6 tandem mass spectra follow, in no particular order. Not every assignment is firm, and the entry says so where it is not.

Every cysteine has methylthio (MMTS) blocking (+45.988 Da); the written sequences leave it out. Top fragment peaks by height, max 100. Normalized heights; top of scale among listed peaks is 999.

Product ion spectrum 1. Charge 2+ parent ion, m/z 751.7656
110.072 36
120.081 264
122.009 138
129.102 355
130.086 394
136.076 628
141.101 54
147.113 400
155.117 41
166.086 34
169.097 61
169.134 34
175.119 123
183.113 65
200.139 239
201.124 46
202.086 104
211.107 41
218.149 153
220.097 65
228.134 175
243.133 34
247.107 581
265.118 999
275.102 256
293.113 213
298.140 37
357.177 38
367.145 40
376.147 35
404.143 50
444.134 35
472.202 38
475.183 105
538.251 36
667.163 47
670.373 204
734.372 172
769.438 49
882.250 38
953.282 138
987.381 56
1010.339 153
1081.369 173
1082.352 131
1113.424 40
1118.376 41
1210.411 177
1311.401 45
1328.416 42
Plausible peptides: {"EYEATLEECCAK with a sodium ion in place of a proton (+21.982 Da); the site is not settled": "probable"}
Measured neutral mass: 1501.517 Da
Peak labels:
- 147.113: y1+
- 218.149: y2+
- 367.145: y3+
- 667.163: y5+
- 1010.339: y8+
- 1081.369: y9+
- 1210.411: y10+
- 293.113: b2+
- 987.381: b8+
- 129.102: y1-H2O+
- 130.086: y1-NH3+
- 200.139: y2-H2O+
- 201.124: y2-NH3+
- 275.102: b2-H2O+
- 404.143: b3-H2O+
- 475.183: b4-H2O+
- 1118.376: b9-H2O+
- 265.118: a2+
- 243.133: LE internal
- 136.076: imm Y

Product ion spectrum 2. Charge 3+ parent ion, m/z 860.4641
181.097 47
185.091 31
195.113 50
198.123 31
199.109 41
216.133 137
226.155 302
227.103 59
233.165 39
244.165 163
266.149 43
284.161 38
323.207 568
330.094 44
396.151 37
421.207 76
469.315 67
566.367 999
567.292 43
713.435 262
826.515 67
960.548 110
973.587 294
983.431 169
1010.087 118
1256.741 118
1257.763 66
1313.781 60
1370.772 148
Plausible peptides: {"SKPTCPPPELLGGPSVFIFPPKPK": "secure"}
Modifications: only the fixed ones
Formula: C122H191N27O30S2
Explained intensity: 91%
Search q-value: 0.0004
Measured neutral mass: 2578.370 Da
Peak labels:
- 244.165: y2+
- 469.315: y4+
- 566.367: y5+
- 713.435: y6+
- 826.515: y7+
- 973.587: y8+
- 1256.741: y11+
- 1313.781: y12+
- 1370.772: y13+
- 960.548: y18++
- 216.133: b2+
- 983.431: b9+
- 226.155: y2-H2O+
- 198.123: b2-H2O+
- 199.109: b2-NH3+
- 185.091: PS internal
- 195.113: PP internal
- 227.103: PE internal
- 266.149: PSV-H2O internal
- 284.161: PSV internal
- 323.207: PPK internal
- 421.207: PPPE internal

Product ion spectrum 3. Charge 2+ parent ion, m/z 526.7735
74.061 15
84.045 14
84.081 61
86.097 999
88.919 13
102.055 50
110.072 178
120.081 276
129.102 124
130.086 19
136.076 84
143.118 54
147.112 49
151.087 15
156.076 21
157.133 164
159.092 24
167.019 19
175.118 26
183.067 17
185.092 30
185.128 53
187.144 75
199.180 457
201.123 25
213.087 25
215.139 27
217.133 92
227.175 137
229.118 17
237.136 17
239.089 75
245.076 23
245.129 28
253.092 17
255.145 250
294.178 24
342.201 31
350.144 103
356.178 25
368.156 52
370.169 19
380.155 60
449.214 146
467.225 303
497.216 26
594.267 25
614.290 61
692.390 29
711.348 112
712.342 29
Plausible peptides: {"LLDPFPDHV": "secure"}
Modifications: none
Formula: C50H73N11O14
Explained intensity: 74%
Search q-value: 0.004
Measured neutral mass: 1051.532 Da
Peak labels:
- 255.145: y2+
- 370.169: y3+
- 467.225: y4+
- 614.290: y5+
- 711.348: y6+
- 356.178: y6++
- 227.175: b2+
- 342.201: b3+
- 237.136: y2-H2O+
- 449.214: y4-H2O+
- 199.180: a2+
- 185.092: DP-CO internal
- 201.123: LD-CO internal
- 213.087: DP internal
- 217.133: PF-CO internal
- 229.118: LD internal
- 245.129: PF internal
- 253.092: DH internal
- 350.144: PDH internal
- 497.216: FPDH internal
- 594.267: PFPDH internal
- 86.097: imm L/I
- 110.072: imm H
- 120.081: imm F

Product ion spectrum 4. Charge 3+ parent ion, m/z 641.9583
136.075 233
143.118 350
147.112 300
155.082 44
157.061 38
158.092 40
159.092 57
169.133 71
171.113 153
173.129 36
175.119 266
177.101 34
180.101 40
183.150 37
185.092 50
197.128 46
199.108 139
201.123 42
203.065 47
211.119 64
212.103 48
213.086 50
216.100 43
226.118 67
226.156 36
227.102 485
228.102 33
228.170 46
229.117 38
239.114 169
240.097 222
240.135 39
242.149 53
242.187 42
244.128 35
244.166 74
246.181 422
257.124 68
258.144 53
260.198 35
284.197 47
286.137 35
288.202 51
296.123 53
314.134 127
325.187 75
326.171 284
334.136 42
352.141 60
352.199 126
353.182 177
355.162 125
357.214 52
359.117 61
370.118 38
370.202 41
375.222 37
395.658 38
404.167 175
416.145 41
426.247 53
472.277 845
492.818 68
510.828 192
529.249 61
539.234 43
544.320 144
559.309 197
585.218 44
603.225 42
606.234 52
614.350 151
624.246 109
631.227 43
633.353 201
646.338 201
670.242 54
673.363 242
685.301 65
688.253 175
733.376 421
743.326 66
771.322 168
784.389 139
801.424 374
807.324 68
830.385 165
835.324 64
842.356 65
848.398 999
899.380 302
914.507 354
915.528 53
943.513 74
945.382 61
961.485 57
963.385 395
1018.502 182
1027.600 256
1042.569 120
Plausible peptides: {"M[+15.9949]MHGGTGFAGIDSSSPEVK": "uncertain", "MM[+15.9949]HGGTGFAGIDSSSPEVK": "uncertain"}
The fragments leave the site open.
Measured neutral mass: 1922.853 Da
Peak labels, taking the likeliest candidate:
- 147.112: y1+
- 246.181: y2+
- 375.222: y3+
- 472.277: y4+
- 559.309: y5+
- 646.338: y6+
- 733.376: y7+
- 848.398: y8+
- 961.485: y9+
- 1018.502: y10+
- 416.145: b3+
- 631.227: b6+
- 688.253: b7+
- 835.324: b8+
- 963.385: b10+
- 228.170: y2-H2O+
- 357.214: y3-H2O+
- 830.385: y8-H2O+
- 352.141: b3-CH4SO+
- 670.242: b7-H2O+
- 771.322: b8-CH4SO+
- 842.356: b9-CH4SO+
- 899.380: b10-CH4SO+
- 945.382: b10-H2O+
- 807.324: a8+
- 216.100: GGT internal
- 242.149: AGI internal
- 286.137: GID internal
- 296.123: SPE-H2O internal
- 314.134: SPE internal
- 326.171: PEV internal

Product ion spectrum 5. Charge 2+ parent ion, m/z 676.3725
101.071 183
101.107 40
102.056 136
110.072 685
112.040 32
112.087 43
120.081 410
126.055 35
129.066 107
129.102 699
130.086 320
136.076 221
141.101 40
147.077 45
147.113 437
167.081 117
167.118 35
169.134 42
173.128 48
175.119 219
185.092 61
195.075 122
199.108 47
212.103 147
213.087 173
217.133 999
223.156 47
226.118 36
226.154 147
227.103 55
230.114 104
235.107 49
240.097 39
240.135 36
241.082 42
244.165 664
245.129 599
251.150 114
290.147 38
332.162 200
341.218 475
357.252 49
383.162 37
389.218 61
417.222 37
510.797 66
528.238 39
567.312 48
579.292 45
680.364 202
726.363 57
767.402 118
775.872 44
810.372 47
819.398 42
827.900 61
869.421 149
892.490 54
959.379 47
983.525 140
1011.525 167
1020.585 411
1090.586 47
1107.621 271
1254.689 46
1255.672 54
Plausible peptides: {"PFSPSLRPEPPK": "secure"}
Modifications: none
Formula: C63H98N16O17
Explained intensity: 64%
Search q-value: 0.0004
Measured neutral mass: 1350.730 Da
Peak labels:
- 147.113: y1+
- 244.165: y2+
- 341.218: y3+
- 567.312: y5+
- 1020.585: y9+
- 510.797: y9++
- 1107.621: y10+
- 1254.689: y11+
- 245.129: b2+
- 332.162: b3+
- 1011.525: b9+
- 129.102: y1-H2O+
- 130.086: y1-NH3+
- 226.154: y2-H2O+
- 217.133: a2+
- 983.525: a9+
- 167.081: SP-H2O internal
- 185.092: SP internal
- 199.108: PE-CO internal
- 227.103: PE internal
- 235.107: FS internal
- 101.107: imm K
- 102.056: imm E
- 112.087: imm R-NH3
- 120.081: imm F

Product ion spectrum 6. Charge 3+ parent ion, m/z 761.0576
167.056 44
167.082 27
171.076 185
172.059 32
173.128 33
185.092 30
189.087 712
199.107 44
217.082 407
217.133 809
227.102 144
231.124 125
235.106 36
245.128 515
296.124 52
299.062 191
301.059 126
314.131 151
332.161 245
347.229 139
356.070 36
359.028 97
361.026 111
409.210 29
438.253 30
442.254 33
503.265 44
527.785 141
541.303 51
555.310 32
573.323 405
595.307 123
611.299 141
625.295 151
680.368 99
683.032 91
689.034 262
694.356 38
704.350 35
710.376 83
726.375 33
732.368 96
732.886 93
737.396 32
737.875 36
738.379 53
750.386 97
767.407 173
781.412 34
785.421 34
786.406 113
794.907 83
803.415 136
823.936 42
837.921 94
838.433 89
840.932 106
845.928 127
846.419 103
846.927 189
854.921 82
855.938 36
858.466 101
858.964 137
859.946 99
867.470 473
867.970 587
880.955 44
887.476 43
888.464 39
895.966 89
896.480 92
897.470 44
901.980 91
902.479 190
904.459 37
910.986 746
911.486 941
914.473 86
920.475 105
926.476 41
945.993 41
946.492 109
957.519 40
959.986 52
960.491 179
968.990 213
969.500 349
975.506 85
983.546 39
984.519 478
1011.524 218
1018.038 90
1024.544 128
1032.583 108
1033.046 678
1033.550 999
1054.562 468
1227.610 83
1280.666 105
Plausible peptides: {"SEPFSPSLRPEPPKHPESIK with a sodium ion in place of a proton (+21.982 Da); the site is not settled": "probable"}
Measured neutral mass: 2280.151 Da
Peak labels:
- 347.229: y3+
- 595.307: y5+
- 732.368: y6+
- 957.519: y8+
- 1054.562: y9+
- 527.785: y9++
- 1280.666: y11+
- 867.470: y15++
- 910.986: y16++
- 984.519: y17++
- 1033.046: y18++
- 689.034: y18+++
- 217.082: b2+
- 314.131: b3+
- 1227.610: b11+
- 710.376: y12-NH3++
- 858.466: y15-H2O++
- 858.964: y15-NH3++
- 901.980: y16-H2O++
- 902.479: y16-NH3++
- 975.506: y17-H2O++
- 1024.544: y18-NH3++
- 296.124: b3-H2O+
- 189.087: a2+
- 332.161: PFS internal
- 867.970: y15++ M+1
- 911.486: y16++ M+1
- 1033.550: y18++ M+1

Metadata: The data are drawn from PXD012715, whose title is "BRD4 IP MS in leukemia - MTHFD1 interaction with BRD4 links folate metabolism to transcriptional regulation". The material is from Homo sapiens. Sample details: strain: MV4-11; material: nuclear extract of leukemia cells; treatment: anti-BRD4 pull-down; extract: BRD4 immunopurification, on-bead digest. Proteins were cut into peptides with trypsin. The spectra come from Q Exactive, and fragmentation was by HCD.